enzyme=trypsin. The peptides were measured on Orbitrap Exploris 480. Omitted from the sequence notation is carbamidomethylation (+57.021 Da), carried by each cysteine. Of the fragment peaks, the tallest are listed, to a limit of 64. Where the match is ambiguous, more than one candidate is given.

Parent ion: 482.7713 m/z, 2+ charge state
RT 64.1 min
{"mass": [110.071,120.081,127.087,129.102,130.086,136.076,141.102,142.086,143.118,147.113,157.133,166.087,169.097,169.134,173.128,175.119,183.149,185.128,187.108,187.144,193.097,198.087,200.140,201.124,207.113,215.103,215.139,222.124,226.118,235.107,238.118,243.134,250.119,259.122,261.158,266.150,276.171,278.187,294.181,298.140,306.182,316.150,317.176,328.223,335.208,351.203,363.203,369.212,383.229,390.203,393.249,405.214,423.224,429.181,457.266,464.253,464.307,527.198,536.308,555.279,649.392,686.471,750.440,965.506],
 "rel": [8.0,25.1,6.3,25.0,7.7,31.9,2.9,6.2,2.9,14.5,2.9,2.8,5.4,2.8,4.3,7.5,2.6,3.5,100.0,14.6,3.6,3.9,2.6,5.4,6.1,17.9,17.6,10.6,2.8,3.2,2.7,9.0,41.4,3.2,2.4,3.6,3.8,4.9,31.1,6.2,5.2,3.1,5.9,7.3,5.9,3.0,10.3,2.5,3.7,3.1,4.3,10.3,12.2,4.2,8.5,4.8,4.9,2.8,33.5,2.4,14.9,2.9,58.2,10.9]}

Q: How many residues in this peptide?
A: 8 residues in total.

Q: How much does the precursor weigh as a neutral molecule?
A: 963.528 Da, the result of (m/z minus 1.00728) times 2.

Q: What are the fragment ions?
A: 147.113 [y1], 294.181 [y2], 423.224 [y3], 536.308 [y4], 649.392 [y5], 750.440 [y6], 215.103 [b2], 316.150 [b3], 129.102 [y1-H2O], 130.086 [y1-NH3], 276.171 [y2-H2O], 405.214 [y3-H2O], 298.140 [b3-H2O], 187.108 [a2], 173.128 [int. VT-CO], 187.144 [int. TI-CO], 201.124 [int. VT], 215.139 [int. TI], 243.134 [int. LE], 328.223 [int. TIL], 390.203 [int. LEF], 457.266 [int. TILE], 120.081 [F immonium]

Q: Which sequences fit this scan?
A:
1. DVTILEFK [99%]

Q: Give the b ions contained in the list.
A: b2 and b3.

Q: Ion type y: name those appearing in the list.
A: y1, y2, y3, y4, y5 and y6.

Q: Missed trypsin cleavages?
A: Zero.